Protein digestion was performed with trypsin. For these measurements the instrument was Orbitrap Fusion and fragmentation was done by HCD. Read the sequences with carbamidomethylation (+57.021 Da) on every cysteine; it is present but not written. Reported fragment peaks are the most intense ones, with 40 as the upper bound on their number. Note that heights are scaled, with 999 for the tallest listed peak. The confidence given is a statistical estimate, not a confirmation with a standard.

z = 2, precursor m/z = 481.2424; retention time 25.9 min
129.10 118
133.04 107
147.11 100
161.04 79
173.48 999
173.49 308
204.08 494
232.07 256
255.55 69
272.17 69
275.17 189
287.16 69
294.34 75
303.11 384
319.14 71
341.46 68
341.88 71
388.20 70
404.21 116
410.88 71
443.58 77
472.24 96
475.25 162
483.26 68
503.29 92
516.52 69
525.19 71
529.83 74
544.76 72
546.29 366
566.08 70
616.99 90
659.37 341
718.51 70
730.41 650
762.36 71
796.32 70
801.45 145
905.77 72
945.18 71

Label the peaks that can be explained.
147.11 → y1 +K
275.17 → y3 +GA
404.21 → y4 +E
475.25 → y5 +A
546.29 → y6 +A
659.37 → y7 +L
730.41 → y8 +A
801.45 → y9 +A
232.07 → b2 +CA
303.11 → b3 +A
129.10 → y1-18
133.04 → a1
204.08 → a2
472.24 → parent-18^2

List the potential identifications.
CAALAAEGAK
Confidence in the match: 99%

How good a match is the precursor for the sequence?
m/z calculated: 481.2422. Resulting error: +0.4 ppm.